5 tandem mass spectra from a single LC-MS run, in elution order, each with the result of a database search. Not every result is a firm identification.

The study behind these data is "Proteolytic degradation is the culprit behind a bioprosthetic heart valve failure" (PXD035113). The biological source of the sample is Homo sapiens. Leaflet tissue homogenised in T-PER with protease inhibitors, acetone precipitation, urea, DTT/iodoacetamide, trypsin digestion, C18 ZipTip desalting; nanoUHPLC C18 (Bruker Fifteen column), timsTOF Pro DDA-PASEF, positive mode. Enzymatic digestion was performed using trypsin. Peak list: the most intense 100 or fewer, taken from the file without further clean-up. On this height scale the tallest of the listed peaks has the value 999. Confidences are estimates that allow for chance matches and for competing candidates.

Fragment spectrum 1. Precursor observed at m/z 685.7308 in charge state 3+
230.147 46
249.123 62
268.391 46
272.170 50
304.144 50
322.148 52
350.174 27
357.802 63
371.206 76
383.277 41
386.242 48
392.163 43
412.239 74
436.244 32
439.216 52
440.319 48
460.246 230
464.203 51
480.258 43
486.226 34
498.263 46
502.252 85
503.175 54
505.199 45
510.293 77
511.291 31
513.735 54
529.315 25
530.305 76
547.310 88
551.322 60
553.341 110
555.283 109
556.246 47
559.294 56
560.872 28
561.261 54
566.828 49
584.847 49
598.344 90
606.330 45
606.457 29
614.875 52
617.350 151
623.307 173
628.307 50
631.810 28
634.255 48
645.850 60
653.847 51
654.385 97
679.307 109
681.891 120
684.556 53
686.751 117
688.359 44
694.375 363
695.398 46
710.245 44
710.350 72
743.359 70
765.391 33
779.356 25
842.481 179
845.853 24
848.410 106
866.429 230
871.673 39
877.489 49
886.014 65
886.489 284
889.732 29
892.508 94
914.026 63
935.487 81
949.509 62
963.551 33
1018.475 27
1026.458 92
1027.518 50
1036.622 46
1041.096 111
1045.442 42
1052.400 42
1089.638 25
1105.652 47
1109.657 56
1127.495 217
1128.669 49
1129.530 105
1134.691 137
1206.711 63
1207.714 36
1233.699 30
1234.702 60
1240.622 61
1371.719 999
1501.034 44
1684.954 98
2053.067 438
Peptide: K(cam)VSPHSGVVALTKPVPEPR
P(correct): 25%
Peak labels:
y_2: 272.170
y_4: 498.263
y_6: 694.375
y_9: 1036.622
y_11: 1206.711
y_16^2: 842.481
y_17^2: 886.014
b_5: 606.330
b_10^2: 510.293
b_11^2: 566.828
b_12: 1233.699
b_12^2: 617.350
b_17^2: 892.508
y_4-H2O: 480.258
y_10-H2O: 1089.638
y_17-NH3^2: 877.489
y_11 13C: 1207.714

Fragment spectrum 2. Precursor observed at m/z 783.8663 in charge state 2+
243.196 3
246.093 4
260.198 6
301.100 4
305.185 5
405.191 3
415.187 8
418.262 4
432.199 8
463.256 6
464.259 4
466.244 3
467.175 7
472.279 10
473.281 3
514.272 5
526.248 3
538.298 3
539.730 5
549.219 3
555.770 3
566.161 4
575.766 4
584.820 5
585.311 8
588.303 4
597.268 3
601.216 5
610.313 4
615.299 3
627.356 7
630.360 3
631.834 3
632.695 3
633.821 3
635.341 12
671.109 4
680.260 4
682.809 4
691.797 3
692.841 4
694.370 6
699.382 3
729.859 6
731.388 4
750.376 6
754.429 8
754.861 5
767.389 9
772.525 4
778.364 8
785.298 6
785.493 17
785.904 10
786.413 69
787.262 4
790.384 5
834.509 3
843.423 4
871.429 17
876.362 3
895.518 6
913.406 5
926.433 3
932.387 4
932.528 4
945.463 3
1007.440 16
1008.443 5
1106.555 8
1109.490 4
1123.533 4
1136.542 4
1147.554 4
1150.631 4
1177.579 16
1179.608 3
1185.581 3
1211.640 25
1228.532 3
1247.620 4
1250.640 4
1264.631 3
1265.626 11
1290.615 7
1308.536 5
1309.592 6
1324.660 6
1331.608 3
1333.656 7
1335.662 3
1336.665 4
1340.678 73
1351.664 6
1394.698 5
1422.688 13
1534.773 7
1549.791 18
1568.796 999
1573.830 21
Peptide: (cam)-C(cam)TLKPC(cam)DYPDIK
P(correct): 20%
Also possible: C(cam)TLK(cam)PC(cam)DYPDIK, 15%
Peak labels (best match):
y_2: 260.198
y_4: 472.279
y_5: 635.341
y_6: 750.376
y_8: 1007.440
b_3: 432.199
b_7: 932.387
b_2-H2O: 301.100
b_8-NH3^2: 539.730
y_4 13C: 473.281
y_8 13C: 1008.443

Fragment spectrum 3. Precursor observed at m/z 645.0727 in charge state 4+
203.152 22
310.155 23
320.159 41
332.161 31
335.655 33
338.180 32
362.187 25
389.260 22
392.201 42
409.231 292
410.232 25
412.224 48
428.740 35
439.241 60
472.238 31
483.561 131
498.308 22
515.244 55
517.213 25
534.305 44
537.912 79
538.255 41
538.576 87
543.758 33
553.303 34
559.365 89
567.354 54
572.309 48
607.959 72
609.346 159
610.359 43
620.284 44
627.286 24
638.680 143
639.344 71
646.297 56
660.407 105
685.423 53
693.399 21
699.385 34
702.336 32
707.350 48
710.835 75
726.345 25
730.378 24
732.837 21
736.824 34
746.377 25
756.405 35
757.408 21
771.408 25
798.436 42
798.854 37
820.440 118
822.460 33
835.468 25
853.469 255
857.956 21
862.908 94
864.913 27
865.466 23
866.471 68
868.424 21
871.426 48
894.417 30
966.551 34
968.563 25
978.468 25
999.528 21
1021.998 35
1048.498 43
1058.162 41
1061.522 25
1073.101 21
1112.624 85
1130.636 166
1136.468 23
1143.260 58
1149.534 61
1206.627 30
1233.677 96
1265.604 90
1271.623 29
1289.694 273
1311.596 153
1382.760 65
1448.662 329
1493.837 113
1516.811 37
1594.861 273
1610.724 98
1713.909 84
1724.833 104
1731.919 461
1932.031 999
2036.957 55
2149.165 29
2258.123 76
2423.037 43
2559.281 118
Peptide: (+26)-FFTREPQDTYHYLPFSLPHR
P(correct): 35%
Peak labels:
y_3: 409.231
y_5: 609.346
y_7: 853.469
y_8: 966.551
b_5: 707.350
b_10: 1311.596
b_11: 1448.662
b_11^3: 483.561
b_12^3: 537.912
b_13^2: 862.908
b_14^3: 607.959
y_3-NH3: 392.201
y_7-H2O: 835.468
b_8-H2O^2: 515.244
int(PFS): 332.161
y_3 13C: 410.232

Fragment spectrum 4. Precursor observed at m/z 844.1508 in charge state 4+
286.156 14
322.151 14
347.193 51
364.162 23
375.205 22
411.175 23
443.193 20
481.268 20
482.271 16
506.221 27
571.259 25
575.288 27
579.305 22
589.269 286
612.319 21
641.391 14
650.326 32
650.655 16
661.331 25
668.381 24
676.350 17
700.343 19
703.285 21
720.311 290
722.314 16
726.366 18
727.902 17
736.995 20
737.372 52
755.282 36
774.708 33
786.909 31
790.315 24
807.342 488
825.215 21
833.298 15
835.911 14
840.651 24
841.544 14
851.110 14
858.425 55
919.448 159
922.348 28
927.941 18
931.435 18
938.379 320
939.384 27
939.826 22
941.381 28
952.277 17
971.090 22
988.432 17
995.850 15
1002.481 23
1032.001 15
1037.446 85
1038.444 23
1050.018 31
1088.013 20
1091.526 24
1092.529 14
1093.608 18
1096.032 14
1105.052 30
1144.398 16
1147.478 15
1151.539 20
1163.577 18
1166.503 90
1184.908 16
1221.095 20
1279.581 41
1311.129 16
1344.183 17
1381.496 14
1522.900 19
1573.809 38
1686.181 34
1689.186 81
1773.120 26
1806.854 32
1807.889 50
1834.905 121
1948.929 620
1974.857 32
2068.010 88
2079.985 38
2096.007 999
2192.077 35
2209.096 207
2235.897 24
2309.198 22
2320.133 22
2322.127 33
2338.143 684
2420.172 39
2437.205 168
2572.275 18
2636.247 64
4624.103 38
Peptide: no peptide assigned

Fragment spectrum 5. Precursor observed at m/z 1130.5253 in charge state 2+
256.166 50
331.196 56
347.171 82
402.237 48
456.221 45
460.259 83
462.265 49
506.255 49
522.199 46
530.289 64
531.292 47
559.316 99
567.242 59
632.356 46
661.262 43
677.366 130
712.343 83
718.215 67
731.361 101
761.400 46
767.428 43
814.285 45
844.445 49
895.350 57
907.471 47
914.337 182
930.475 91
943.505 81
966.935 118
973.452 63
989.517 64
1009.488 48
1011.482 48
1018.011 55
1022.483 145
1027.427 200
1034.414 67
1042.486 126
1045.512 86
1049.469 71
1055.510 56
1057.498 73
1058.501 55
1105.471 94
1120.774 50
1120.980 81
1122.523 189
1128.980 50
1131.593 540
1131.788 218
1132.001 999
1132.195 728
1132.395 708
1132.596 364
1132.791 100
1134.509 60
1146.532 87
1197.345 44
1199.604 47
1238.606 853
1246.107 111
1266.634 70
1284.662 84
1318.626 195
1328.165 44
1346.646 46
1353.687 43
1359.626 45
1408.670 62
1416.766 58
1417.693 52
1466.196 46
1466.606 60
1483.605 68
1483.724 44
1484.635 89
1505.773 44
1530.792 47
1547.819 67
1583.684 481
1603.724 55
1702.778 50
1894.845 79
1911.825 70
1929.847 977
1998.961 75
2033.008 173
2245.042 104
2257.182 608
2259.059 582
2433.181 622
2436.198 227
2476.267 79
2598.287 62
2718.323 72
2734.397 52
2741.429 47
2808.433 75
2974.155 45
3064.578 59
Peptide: YYGGGYGSTQATFMVFQALAQ
P(correct): 90%
Modified residues: none | Monoisotopic mass: 2259.0307 Da
Peak labels:
y_3: 331.196
y_4: 402.237
y_5: 530.289
y_6: 677.366
y_8: 907.471
b_6: 661.262
b_10: 1034.414
b_11: 1105.471
b_14: 1484.635
b_15: 1583.684
b_18: 1929.847
b_14-H2O: 1466.606
b_18-H2O: 1911.825
y_5 13C: 531.292